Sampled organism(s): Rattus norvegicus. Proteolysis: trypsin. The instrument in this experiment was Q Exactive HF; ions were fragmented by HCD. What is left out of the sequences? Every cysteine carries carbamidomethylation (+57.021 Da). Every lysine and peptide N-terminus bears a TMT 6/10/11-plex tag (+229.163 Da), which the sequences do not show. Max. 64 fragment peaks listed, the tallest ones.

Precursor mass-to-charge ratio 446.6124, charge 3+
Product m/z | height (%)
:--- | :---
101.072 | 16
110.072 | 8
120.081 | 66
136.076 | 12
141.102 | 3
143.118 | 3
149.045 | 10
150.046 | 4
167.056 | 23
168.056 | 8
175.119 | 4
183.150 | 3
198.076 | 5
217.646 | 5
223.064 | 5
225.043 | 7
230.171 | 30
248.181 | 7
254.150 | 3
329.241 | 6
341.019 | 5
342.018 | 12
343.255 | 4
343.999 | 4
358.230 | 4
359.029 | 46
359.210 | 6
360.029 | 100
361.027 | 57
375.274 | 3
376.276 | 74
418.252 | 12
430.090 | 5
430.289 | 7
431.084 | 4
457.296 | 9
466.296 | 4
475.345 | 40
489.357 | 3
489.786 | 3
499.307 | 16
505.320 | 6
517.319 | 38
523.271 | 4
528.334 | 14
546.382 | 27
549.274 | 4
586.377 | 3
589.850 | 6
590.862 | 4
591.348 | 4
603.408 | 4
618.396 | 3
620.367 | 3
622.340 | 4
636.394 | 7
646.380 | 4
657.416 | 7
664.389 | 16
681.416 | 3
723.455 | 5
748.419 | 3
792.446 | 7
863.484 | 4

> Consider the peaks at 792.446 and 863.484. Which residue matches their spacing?
Between the peaks lies a gap of 71.038, matching alanine (A), for which the residue mass is 71.037.

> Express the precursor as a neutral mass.
It is 1336.815 Da, since (m/z − 1.00728) × 3 gives that value.

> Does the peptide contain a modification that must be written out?
Modifications to report: none.

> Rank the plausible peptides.
VTSFQAVK, probability 0.99

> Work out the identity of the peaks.
101.072 is Q immonium; 120.081 is F immonium; 230.171 is tag ion; 329.241 is b1; 376.276 is y1; 430.289 is b2; 475.345 is y2; 499.307 is b3-H2O; 517.319 is b3; 546.382 is y3; 636.394 is a4; 646.380 is b4-H2O; 657.416 is y4-NH3; 664.389 is b4; 792.446 is b5; 863.484 is b6

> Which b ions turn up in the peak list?
b1, b2, b3, b4, b5 and b6.

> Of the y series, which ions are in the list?
y1, y2 and y3.

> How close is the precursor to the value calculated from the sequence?
Error +2.5 ppm vs. calculated m/z 446.6113.

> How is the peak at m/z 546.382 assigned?
m/z 546.382 corresponds to y3, i.e. the last 3 residues (AVK), charge 1+.